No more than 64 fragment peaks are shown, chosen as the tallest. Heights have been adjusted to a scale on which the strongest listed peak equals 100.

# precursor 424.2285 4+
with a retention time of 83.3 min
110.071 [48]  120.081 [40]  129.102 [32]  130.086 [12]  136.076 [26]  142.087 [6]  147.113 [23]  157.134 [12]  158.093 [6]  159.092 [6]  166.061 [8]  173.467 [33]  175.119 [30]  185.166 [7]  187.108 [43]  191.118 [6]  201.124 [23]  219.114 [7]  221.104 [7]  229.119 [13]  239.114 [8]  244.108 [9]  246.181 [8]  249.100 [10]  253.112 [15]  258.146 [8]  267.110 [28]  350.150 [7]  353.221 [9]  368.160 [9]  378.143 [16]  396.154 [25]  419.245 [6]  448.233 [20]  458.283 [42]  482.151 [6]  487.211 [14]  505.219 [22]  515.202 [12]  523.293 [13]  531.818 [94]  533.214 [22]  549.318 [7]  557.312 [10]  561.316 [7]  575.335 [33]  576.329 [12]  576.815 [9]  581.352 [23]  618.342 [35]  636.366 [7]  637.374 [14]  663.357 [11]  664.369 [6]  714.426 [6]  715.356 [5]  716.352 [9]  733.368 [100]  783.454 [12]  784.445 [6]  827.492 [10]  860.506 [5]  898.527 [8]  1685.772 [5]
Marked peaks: {"y1": 175.119, "y5": 575.335, "y8^2": 458.283, "y9^2": 531.818, "y10^2": 581.352, "b1": 166.061, "b2": 267.110, "b3": 396.154, "b4": 533.214, "y1-17": 158.093, "y7-17": 827.492, "y8-17": 898.527, "b2-18": 249.100, "b3-18": 378.143, "b4-18": 515.202, "a2": 239.114, "a3": 368.160, "a4": 505.219, "internal FA-28": 191.118, "internal FA": 219.114, "Imm-H": 110.071, "Imm-F": 120.081}
Candidate sequences:
- (fo)-HTEHVFALRPVGFR, fair

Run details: Sample species: Homo sapiens. Conditions of this sample: material: immortalized podocytes, streptavidin pulldown; treatment: BioID bait Cdc42; genotype: wild type. Protease used: trypsin. Instrument = Orbitrap Fusion.